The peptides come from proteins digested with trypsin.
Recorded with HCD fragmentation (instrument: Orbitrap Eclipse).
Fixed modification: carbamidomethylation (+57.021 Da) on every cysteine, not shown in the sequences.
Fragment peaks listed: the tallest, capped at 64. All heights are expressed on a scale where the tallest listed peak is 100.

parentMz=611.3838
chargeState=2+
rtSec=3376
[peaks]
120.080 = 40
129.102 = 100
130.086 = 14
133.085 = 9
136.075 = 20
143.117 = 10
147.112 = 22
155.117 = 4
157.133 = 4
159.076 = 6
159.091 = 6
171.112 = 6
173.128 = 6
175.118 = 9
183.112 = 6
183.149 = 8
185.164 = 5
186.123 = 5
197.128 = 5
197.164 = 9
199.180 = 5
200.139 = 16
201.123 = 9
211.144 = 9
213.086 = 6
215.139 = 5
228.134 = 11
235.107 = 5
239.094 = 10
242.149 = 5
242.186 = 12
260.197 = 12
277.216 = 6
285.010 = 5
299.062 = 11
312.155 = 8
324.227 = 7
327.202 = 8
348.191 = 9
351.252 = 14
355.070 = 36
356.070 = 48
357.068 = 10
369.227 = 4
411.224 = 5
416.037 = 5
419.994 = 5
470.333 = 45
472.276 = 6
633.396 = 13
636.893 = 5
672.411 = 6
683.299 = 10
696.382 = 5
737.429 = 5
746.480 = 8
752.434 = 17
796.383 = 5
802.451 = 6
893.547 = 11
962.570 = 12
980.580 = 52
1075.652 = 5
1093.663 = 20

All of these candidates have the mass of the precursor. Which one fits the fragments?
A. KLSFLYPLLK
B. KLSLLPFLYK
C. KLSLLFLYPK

A, which is KLSFLYPLLK. Match counts for b and y ions: 12 for A, 6 for B and 6 for C.

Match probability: 0.99
Ions assigned: 120.080 F immonium; 129.102 y1-H2O; 130.086 y1-NH3; 136.075 Y immonium; 147.112 y1; 242.186 b2; 260.197 y2; 324.227 internal-PLL; 348.191 internal-LSF; 470.333 y4; 633.396 y5; 746.480 y6; 752.434 b6; 893.547 y7; 962.570 b8; 980.580 y8; 1075.652 b9; 1093.663 y9